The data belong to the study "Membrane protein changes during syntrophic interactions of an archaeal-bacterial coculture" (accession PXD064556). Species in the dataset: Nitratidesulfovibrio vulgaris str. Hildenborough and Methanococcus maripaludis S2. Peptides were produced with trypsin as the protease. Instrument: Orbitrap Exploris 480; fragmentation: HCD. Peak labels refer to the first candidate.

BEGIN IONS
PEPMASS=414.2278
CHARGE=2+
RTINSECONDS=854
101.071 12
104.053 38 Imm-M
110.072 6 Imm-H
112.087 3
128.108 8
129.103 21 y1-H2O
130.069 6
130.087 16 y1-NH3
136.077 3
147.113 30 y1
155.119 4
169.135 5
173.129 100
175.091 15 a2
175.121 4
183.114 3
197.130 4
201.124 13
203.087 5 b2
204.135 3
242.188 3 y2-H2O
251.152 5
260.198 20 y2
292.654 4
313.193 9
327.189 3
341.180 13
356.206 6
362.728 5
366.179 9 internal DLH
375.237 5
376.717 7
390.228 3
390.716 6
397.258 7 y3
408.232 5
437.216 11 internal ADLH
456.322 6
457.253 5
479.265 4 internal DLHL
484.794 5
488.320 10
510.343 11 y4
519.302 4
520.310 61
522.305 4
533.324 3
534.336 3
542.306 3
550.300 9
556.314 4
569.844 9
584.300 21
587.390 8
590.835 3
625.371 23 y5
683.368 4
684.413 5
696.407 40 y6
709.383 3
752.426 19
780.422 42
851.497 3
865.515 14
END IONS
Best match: MADLHLK
ID confidence: very strong
Modifications: none
Monoisotopic mass: 826.4371 Da
Precursor error: +4.8 ppm
Share of listed intensity explained: 35%
Cleavages seen: 6 of 6
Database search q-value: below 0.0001
Source protein: F420-dependent formate dehydrogenase 2 subunit alpha (fdhA2, F1SVN3)
Protein positions: 204-210
Probable second peptide in the scan: DRGKPVVLLSR (3+), giving y1 175.12, y3 375.24, b4 457.25, y4 488.32, y5 587.39